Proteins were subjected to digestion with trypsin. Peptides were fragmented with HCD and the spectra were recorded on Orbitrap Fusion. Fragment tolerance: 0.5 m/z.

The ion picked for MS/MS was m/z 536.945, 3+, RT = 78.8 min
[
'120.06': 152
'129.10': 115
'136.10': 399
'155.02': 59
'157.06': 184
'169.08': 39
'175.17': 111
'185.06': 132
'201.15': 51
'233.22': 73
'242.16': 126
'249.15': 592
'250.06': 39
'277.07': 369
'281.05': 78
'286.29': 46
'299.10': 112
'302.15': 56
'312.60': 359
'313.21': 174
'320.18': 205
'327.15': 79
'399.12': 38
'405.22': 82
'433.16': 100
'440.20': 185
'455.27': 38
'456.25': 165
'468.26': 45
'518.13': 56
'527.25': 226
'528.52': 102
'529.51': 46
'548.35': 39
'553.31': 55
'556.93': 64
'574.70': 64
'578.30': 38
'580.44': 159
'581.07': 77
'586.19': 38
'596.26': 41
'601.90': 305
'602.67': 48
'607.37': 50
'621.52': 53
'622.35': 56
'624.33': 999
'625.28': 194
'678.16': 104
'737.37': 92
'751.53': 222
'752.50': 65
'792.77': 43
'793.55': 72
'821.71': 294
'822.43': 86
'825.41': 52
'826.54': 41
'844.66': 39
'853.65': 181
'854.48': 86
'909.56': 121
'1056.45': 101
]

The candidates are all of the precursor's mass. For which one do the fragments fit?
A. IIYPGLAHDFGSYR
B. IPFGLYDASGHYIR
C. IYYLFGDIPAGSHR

IYYLFGDIPAGSHR (C).

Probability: 0.99
Ion assignments:
| m/z | ion |
|---|---|
| 120.06 | F immonium |
| 136.10 | Y immonium |
| 157.06 | y1-H2O or y2²⁺ |
| 175.17 | y1 |
| 249.15 | a2 |
| 277.07 | b2 |
| 312.60 | y6²⁺ |
| 399.12 | y3 |
| 440.20 | b3 |
| 455.27 | y9²⁺ |
| 456.25 | y4 |
| 527.25 | y5 |
| 553.31 | b4 |
| 607.37 | y6-NH3 |
| 624.33 | y6 |
| 625.28 | y6+i |
| 737.37 | y7 |
| 909.56 | y9 |
| 1056.45 | y10 |